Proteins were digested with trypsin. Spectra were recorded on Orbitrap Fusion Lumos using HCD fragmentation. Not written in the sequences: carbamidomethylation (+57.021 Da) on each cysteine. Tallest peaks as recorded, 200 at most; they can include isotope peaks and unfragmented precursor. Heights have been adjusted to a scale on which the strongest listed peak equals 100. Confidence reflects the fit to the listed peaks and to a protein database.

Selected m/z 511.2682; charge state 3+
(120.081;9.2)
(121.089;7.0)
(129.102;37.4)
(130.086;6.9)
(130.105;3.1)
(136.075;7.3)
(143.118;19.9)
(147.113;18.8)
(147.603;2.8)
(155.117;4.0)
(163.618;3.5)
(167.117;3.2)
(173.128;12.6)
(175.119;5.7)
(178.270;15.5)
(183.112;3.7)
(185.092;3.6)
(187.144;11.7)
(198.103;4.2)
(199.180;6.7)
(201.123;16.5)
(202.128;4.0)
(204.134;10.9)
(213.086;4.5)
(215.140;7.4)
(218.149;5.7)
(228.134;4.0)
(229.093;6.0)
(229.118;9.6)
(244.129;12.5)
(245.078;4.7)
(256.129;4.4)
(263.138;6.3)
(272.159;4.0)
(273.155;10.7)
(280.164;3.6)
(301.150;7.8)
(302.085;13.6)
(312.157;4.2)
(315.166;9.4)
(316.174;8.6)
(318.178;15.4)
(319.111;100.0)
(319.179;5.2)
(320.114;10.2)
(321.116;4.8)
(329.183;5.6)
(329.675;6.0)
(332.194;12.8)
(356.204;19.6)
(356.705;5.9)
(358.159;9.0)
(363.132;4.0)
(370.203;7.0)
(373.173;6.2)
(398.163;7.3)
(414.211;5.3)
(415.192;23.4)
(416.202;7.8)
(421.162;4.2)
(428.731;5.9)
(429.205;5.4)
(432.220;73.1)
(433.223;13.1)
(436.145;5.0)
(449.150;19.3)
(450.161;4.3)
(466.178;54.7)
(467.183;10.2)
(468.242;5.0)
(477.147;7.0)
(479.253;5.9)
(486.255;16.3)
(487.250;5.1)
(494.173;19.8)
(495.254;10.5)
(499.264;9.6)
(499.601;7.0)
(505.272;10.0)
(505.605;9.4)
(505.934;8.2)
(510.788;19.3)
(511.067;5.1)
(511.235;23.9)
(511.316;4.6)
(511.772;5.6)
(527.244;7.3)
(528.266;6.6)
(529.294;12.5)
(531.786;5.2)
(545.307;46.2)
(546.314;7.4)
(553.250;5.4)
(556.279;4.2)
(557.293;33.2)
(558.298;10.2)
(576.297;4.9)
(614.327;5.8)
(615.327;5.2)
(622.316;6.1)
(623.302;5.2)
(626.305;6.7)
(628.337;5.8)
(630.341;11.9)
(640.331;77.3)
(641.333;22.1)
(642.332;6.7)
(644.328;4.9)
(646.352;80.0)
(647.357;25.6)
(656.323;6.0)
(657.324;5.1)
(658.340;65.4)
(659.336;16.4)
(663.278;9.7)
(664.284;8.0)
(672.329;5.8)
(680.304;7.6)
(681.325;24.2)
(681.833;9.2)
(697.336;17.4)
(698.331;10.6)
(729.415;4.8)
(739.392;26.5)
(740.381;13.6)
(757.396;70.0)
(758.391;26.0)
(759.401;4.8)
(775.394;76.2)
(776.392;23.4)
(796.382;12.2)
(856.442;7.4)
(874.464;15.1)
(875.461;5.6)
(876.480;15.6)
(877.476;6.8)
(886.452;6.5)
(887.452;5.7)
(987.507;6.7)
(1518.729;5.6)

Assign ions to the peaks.
y1-H2O (129.102), y1-NH3 (130.086), y1-H2O M+1 (130.105), y1 (147.113), int TV-CO (173.128), int TV-H2O (183.112), int TI-CO (187.144), int TV (201.123), int TV M+1 (202.128), y2 (204.134), int TI (215.140), int IN (228.134), int NN (229.093), int VE (229.118), b2 (244.129), int DE (245.078), int ATV (272.159), y5++ (273.155), y3-NH3 (301.150), y6-NH3++ (315.166), y3 (318.178), y3 M+1 (319.179), int TIN (329.183), b6++ (329.675), int DEI (358.159), b7-H2O++ (370.203), b3 (373.173), y4-H2O (414.211), y4-NH3 (415.192), y8-H2O++ (428.731), y4 (432.220), y4 M+1 (433.223), b4-H2O (468.242), y9-H2O++ (479.253), b4 (486.255), prec-H2O+++ (505.272), prec-H2O+++ M+1 (505.605), y5 (545.307), y5 M+1 (546.314), b5 (557.293), b5 M+1 (558.298), y6-H2O (628.337), b6-H2O (640.331), b6-H2O M+1 (641.333), b6-H2O M+2 (642.332), y6 (646.352), y6 M+1 (647.357), b12-NH3++ (656.323), b6 (658.340), b7-H2O (739.392), b7-NH3 (740.381), y7 (775.394), y7 M+1 (776.392), y8 (874.464), y8 M+1 (875.461), b8 (886.452), b8 M+1 (887.452), b9 (987.507)

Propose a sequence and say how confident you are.
KDEIATVETINNGK
Reliability: 0.99

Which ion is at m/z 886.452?
Assignment for m/z 886.452: b8, i.e. the first 8 residues (KDEIATVE), charge 1+.

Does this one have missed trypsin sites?
1, C-terminal to K1.

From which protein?
4-trimethylaminobutyraldehyde dehydrogenase (Aldh9a1, Q9JLJ2), residues 88 to 101.

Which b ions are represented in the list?
b2, b3, b4, b5, b6, b8 and b9.